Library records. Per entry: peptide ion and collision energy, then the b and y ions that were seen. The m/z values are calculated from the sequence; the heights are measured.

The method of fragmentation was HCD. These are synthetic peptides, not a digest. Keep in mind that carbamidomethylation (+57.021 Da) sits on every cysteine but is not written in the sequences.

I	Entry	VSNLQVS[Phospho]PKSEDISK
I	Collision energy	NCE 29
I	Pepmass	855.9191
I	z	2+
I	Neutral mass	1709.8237
ProductMz | Relative | ion
147.1128 | 0.24 | y1
234.1448 | 0.79 | y2
301.1506 | 0.44 | b3
347.2289 | 0.43 | y3
414.2347 | 0.33 | b4
462.2558 | 0.18 | y4
542.2933 | 0.39 | b5
591.2985 | 0.11 | y5
641.3617 | 0.20 | b6
678.3304 | 0.29 | y6
705.8474 | 0.31 | y12 2+
762.8689 | 0.38 | y13 2+
806.3849 | 0.78 | y14 2+
903.4782 | 1.00 | y8
1070.4766 | 0.46 | y9
1169.5449 | 0.30 | y10
1249.5824 | 0.08 | b11
1364.6094 | 0.23 | b12
1477.6934 | 0.20 | b13

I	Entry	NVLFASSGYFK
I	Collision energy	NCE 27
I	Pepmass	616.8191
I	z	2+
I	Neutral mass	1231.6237
ProductMz | Relative | ion
147.1128 | 0.03 | y1
214.1186 | 0.68 | b2
294.1812 | 0.05 | y2
327.2027 | 0.38 | b3
453.7214 | 0.01 | y8 2+
457.2445 | 0.03 | y3
474.2711 | 0.04 | b4
510.2635 | 0.03 | y9 2+
545.3082 | 0.02 | b5
601.2980 | 0.05 | y5
688.3301 | 0.19 | y6
759.3672 | 0.43 | y7
906.4356 | 0.83 | y8
1019.5197 | 1.00 | y9

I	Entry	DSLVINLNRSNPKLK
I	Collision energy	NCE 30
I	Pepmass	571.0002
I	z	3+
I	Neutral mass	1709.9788
ProductMz | Relative | ion
147.1128 | 0.02 | y1
203.0663 | 0.11 | b2
260.1969 | 0.04 | y2
316.1503 | 0.17 | b3
415.2187 | 0.08 | b4
478.7854 | 0.03 | y8 2+
485.3446 | 0.03 | y4
528.3028 | 0.02 | b5
535.3275 | 0.04 | y9 2+
592.3489 | 0.28 | y10 2+
648.8909 | 1.00 | y11 2+
698.4252 | 0.77 | y12 2+
754.9672 | 0.24 | y13 2+